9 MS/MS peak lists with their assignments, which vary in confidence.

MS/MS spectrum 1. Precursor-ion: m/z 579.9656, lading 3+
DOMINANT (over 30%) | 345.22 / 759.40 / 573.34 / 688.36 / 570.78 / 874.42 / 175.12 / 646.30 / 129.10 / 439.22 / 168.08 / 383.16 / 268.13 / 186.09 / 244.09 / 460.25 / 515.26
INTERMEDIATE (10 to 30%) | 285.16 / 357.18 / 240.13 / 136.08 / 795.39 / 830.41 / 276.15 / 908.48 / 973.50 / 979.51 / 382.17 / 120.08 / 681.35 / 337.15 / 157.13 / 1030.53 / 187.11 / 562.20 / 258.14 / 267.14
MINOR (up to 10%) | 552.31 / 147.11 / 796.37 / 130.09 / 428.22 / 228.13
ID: KSNGQMLAINEIYEK [confident, 99%]
Elemental formula: C75H124N20O25S | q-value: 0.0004
What each peak is:
y1	147.11
y2	276.15
y3	439.22
y4	552.31
y5	681.35
y6	795.39
y7	908.48
y8	979.51
b5	515.26
b6	646.30
b8	830.41
y1-H2O	129.10
y1-NH3	130.09
y2-H2O	258.14
int. INE	357.18
int. AINE	428.22
imm. Y	136.08

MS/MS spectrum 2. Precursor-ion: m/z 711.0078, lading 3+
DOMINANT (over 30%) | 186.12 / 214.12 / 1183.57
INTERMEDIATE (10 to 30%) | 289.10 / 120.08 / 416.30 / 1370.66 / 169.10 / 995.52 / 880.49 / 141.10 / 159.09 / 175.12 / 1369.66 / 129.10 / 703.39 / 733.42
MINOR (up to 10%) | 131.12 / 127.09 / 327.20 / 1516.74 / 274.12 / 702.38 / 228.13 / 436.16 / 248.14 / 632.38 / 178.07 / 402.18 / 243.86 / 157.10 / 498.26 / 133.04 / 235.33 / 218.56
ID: NVLC(+57.02)QFWGMDFTTDKLR [confident, 99%]
Elemental formula: C95H143N25O27S2 | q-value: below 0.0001
What each peak is:
y1	175.12
y3	416.30
y5	632.38
y6	733.42
y7	880.49
y8	995.52
y8++	498.26
y10	1183.57
y11	1369.66
y12	1516.74
b2	214.12
b3	327.20
a2	186.12
int. LC(+57.02)	274.12
int. C(+57.02)Q	289.10
int. LC(+57.02)Q	402.18
int. C(+57.02)QF	436.16
imm. F	120.08
imm. C(cam)	133.04
imm. W	159.09

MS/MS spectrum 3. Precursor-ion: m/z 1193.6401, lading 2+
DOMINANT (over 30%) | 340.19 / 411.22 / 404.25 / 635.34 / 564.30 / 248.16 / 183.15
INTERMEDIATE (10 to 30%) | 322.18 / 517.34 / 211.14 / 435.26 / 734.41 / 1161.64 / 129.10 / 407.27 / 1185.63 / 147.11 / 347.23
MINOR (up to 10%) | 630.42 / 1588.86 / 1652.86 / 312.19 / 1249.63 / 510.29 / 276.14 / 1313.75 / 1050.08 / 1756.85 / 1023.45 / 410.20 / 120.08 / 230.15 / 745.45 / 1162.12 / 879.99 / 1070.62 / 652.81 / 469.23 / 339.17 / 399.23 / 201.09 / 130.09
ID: (-17.03)-QIPIEAVFQKDEM(+15.99)IDIIGVTK [fairly confident, 90%]
Elemental formula: C108H176N24O34S | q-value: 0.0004
What each peak is:
y1	147.11
y2	248.16
y3	347.23
y4	404.25
y5	517.34
y6	630.42
y7	745.45
y11	1249.63
y14	1652.86
b3	322.18
b4	435.26
b5	564.30
b6	635.34
b7	734.41
b15	1756.85
y1-H2O	129.10
y1-NH3	130.09
y2-H2O	230.15
y10-CH4SO	1070.62
y11-CH4SO	1185.63
y14-CH4SO	1588.86
a4	407.27
int. IP-CO	183.15
int. EA	201.09
int. IP	211.14
int. FQ	276.14
int. PIE	340.19
int. DIIG	399.23
int. PIEA	411.22
int. PIEAV	510.29
imm. F	120.08

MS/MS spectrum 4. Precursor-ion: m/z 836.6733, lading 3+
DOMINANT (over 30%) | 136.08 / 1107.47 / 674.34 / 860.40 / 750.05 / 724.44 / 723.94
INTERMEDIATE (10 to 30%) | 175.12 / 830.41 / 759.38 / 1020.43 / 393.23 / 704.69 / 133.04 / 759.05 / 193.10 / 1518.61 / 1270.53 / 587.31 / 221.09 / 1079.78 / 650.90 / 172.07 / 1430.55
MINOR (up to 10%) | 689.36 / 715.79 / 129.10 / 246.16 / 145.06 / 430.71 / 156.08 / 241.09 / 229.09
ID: YGSGGGGGGGGGGLSC(+57.02)YSC(+57.02)GESGHFAR [fairly confident, 90%]
Elemental formula: C101H146N34O38S2 | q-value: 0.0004
What each peak is:
y1	175.12
y2	246.16
y3	393.23
y5	587.31
y6	674.34
y8	860.40
y8++	430.71
y9	1020.43
y10	1107.47
y11	1270.53
y12	1430.55
y12++	715.79
b2	221.09
a2	193.10
int. GS	145.06
int. GGG	172.07
int. GGGG	229.09
imm. C(cam)	133.04
imm. Y	136.08

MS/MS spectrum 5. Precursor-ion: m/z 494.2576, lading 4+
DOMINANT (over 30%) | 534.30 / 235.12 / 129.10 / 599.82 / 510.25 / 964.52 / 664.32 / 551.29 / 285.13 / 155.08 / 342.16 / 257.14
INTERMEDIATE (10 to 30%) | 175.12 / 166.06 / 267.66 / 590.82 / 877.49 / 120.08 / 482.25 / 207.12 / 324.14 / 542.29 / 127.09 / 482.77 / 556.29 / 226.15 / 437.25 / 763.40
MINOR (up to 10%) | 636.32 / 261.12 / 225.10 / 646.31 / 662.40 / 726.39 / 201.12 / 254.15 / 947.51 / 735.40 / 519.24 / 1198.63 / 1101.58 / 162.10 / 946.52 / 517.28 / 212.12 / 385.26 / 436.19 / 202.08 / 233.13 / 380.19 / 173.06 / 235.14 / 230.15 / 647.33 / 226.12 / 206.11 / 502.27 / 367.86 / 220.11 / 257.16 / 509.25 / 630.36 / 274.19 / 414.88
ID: HFGPAPGVSHSHTKPYVR [confident, 99%]
Elemental formula: C90H132N28O23 | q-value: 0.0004
What each peak is:
y1	175.12
y2	274.19
y3	437.25
y4	534.30
y4++	267.66
y5	662.40
b2	285.13
b3	342.16
b4++	220.11
b5	510.25
b7	664.32
y2-NH3	257.16
b3-H2O	324.14
b7-H2O	646.31
a2	257.14
a5	482.25
a7	636.32
int. GPA	226.12
int. PGV	254.15
imm. F	120.08

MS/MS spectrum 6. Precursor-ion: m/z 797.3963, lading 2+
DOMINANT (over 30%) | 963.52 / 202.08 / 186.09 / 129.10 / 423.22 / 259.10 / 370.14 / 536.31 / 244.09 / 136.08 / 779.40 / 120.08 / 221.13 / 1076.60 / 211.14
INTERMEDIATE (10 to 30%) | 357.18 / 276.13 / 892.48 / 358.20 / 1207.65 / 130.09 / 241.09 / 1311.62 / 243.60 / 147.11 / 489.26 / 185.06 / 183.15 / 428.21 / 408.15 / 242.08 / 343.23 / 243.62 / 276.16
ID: SNGQMLAINEIFEK [fairly confident, 90%]
Elemental formula: C69H112N18O23S | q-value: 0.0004
What each peak is:
y1	147.11
y2	276.16
y3	423.22
y4	536.31
y6	779.40
y7	892.48
y8	963.52
y9	1076.60
y10	1207.65
b2	202.08
b3	259.10
y1-H2O	129.10
y1-NH3	130.09
b2-NH3	185.06
b3-H2O	241.09
b3-NH3	242.08
b4-NH3	370.14
int. GQ	186.09
int. NE	244.09
int. INE	357.18
int. AINE	428.21
imm. F	120.08

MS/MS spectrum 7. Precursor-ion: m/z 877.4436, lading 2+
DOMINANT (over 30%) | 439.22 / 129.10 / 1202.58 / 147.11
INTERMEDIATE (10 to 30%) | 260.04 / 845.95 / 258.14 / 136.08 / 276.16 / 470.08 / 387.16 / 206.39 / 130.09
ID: KSNGQM(+15.99)LAINEIYEK [fairly confident, 90%]
Elemental formula: C75H124N20O26S | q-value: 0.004
What each peak is:
y1	147.11
y2	276.16
y3	439.22
b11	1202.58
y1-H2O	129.10
y1-NH3	130.09
y2-H2O	258.14
imm. Y	136.08

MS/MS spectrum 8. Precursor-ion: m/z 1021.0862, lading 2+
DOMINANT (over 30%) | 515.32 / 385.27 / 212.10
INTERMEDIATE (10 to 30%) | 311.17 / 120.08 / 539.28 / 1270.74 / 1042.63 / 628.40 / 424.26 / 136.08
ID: IFSPNVLDISLVDLPGITK [tentative, 60%]; or another sequence or form [tentative, 40%]
What each peak is:
y5	515.32
y6	628.40
y10	1042.63
y12	1270.74
int. PN	212.10
int. PNV	311.17
int. PNVL	424.26
int. PNVLD	539.28
imm. F	120.08

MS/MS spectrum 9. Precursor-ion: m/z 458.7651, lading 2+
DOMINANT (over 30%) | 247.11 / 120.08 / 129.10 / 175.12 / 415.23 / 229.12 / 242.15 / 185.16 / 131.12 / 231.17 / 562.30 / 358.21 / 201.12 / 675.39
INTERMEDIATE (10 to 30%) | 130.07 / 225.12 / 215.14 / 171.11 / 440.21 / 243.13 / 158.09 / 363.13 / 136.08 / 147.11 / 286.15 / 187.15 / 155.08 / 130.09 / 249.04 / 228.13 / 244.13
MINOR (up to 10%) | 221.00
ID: IQIFGPNK [tentative, 45%]; or LQIFGPNK [tentative, 45%]
These differ only by I and L, which have the same mass.
What each peak is under the best match:
y1	147.11
y3	358.21
y4	415.23
y5	562.30
y6	675.39
b2	242.15
y1-H2O	129.10
y1-NH3	130.09
y2-NH3	244.13
b2-NH3	225.12
imm. F	120.08

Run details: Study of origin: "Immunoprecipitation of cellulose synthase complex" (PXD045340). The sample analysed here came from Arabidopsis thaliana. 10-day-old seedlings homogenised in Co-IP buffer; 5 mg protein incubated with GFP-Trap A beads, washed, on-bead trypsin digestion with DTT reduction and iodoacetamide alkylation; LC-MS/MS on Q Exactive; Proteome Discoverer 2.4 search. The sample: material: seedlings; genotype: expressing LTi6b-GFP; treatment: control bait LTi6b-GFP; time: 10 days old; extract: GFP-Trap immunoprecipitation, on-bead trypsin digest. Enzyme: trypsin. Setup: Q Exactive, HCD.